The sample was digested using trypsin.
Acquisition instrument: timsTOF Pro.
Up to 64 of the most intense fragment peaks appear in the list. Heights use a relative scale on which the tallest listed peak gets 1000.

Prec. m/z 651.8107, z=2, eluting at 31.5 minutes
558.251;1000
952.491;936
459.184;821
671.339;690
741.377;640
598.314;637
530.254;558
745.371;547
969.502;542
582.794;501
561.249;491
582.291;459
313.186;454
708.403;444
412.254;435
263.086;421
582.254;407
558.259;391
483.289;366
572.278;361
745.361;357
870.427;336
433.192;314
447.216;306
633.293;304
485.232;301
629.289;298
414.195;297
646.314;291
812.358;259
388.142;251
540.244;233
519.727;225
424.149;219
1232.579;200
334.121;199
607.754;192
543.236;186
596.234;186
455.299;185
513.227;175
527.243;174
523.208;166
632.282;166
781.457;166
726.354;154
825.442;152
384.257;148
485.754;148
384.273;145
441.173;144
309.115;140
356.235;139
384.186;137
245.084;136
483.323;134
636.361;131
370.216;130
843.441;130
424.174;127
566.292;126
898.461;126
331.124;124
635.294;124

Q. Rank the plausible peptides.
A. GSDQAVLAQVADE
ID confidence: confident

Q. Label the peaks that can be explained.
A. 263.09 = y2, 313.19 = internal LAQ, 331.12 = internal SDQ, 334.12 = y3, 388.14 = b4, 412.25 = internal QAVL, 414.20 = internal DQAV, 433.19 = y4, 441.17 = b5-H2O, 459.18 = b5, 530.25 = a6, 540.24 = b6-H2O, 543.24 = y5-H2O, 558.25 = b6, 561.25 = y5, 632.28 = y6, 671.34 = b7, 745.37 = y7, 870.43 = b9, 898.46 = y9-NH3, 969.50 = b10

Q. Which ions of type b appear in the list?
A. b4, b5, b6, b7, b9 and b10.